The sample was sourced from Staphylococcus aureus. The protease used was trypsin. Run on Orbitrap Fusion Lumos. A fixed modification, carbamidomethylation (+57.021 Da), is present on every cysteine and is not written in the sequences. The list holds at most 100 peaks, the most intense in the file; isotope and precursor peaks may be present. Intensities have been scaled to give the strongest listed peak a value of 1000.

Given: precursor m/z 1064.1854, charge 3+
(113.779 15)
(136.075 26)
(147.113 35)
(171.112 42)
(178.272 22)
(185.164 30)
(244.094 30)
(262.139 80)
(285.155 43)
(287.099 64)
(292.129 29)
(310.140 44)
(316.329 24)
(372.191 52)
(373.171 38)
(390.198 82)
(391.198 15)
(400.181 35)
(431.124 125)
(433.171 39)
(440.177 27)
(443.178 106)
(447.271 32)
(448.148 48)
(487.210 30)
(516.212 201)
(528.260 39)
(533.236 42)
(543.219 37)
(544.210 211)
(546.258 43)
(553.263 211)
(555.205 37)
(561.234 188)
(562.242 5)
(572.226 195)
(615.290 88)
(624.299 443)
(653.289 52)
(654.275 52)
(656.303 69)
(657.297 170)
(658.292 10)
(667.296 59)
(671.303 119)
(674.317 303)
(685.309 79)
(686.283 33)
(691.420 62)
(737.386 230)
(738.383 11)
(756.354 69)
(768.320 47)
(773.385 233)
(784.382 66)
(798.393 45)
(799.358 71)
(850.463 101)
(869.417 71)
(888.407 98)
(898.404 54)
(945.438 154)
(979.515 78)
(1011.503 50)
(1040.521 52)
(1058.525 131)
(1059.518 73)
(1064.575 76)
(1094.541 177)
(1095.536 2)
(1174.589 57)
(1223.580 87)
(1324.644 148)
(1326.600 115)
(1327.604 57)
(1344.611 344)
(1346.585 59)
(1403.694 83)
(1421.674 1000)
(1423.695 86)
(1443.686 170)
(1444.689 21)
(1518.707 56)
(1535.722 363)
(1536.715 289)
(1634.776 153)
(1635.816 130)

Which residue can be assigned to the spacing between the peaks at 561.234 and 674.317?
Gap 113.083: leucine or isoleucine (L/I), residue mass 113.084.

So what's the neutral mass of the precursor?
That works out to 3189.534 Da: (m/z − 1.00728) × 3.

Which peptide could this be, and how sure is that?
QGDM[Oxidation]IIVDGLNGDVIVNPTEDELIAYQDK - 99%

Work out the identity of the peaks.
136.075 immonium Y, 147.113 y1, 171.112 int(GL), 244.094 int(QD), 262.139 y2, 285.155 int(GLN), 287.099 int(NGD), 292.129 int(YQ), 372.191 y3-H2O, 373.171 y3-NH3, 390.198 y3, 391.198 y3 isotope, 400.181 int(DGLN), 431.124 b4-NH3, 443.178 int(PTED), 448.148 b4, 533.236 a5, 543.219 b5-H2O, 544.210 b5-NH3, 553.263 y4, 561.234 b5, 562.242 b5 isotope, 624.299 y5, 656.303 b6-H2O, 657.297 b6-NH3, 674.317 b6, 685.309 int(PTEDEL), 737.386 y6, 738.383 y6 isotope, 756.354 b7-NH3, 773.385 b7, 850.463 y7, 888.407 b8, 945.438 b9, 979.515 y8, 1040.521 b10-H2O, 1058.525 b10, 1094.541 y9, 1095.536 y9 isotope, 1223.580 y10, 1324.644 y11, 1326.600 b13-H2O, 1327.604 b13-H2O isotope, 1344.611 b13, 1403.694 y12-H2O, 1421.674 y12, 1443.686 b14, 1444.689 b14 isotope, 1518.707 y13-NH3, 1535.722 y13, 1536.715 y13 isotope, 1634.776 y14

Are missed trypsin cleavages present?
Count: 0.

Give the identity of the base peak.
It is y12 at m/z 1421.674: the last 12 residues (PTEDELIAYQDK), charge 1+.